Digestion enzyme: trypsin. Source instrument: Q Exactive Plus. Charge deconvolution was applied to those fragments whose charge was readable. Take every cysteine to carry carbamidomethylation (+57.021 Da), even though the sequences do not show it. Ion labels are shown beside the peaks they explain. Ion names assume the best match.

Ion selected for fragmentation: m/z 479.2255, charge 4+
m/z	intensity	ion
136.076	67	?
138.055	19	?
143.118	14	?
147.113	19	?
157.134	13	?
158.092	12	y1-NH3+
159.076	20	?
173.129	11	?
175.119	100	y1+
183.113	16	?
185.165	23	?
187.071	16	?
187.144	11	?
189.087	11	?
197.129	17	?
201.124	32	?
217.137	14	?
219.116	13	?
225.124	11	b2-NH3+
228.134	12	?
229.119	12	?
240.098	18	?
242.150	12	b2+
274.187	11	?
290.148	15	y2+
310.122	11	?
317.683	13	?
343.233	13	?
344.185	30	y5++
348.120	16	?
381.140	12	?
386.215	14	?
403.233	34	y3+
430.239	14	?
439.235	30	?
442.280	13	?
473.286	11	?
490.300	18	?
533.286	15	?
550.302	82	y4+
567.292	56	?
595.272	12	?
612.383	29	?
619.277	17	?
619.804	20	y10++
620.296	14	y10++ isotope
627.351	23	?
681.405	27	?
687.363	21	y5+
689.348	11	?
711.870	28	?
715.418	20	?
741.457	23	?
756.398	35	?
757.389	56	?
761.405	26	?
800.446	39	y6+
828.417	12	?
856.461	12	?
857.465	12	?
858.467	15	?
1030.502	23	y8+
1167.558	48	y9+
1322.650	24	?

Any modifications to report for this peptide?
Yes, specifically oxidation on M6.

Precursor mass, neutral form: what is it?
With 1.00728 as the proton mass, (m/z − 1.00728) × 4 = 1912.873 Da.

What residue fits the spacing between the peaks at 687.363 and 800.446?
The residue matching the gap of 113.083 is leucine or isoleucine (L/I), residue mass 113.084.

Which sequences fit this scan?
IQDATM[+15.9949]AHDDLHFIDR
Match confidence: almost certain

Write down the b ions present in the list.
b2.

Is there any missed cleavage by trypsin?
None.

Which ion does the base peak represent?
That's y1+ at m/z 175.119, in other words the last residue (R), charge 1+.